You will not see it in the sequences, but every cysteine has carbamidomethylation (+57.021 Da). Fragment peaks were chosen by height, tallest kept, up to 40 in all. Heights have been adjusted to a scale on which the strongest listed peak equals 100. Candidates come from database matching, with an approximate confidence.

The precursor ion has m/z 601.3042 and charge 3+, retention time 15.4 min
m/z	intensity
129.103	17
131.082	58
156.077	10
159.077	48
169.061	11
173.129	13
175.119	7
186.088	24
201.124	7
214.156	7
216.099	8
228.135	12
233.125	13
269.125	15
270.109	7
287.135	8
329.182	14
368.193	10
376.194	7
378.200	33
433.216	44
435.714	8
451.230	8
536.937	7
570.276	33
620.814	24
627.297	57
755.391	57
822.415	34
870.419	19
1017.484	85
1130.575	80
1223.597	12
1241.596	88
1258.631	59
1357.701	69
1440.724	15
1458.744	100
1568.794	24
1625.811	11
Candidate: SAGQTVQLFDKGHGSGGR (99%)
Modified residues: none; Elemental formula: C75H120N26O26; Share of listed intensity explained: 91%; Observed mass: 1800.891 Da; Residues whose order the peaks leave open: S1-A2, S15-G17
Identified fragments: 131.082 [a2], 159.077 [b2], 173.129 [internal TV-CO], 175.119 [y1], 186.088 [internal GQ], 201.124 [internal TV], 216.099 [b3], 228.135 [internal VQ], 269.125 [internal GQT-H2O], 287.135 [internal GQT], 329.182 [internal QTV], 376.194 [y4], 378.200 [y8++], 433.216 [y5], 435.714 [y9++], 570.276 [y6], 620.814 [y12-H2O++], 627.297 [y7], 755.391 [y8], 822.415 [y16++], 870.419 [y9], 1017.484 [y10], 1130.575 [y11], 1241.596 [y12-NH3], 1258.631 [y12], 1357.701 [y13], 1440.724 [y14-H2O], 1458.744 [y14], 1568.794 [y15-H2O], 1625.811 [y16-H2O]

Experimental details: Sample: Pseudomonas aeruginosa. The proteins underwent trypsin digestion. The experiment used Q Exactive as its mass spectrometer.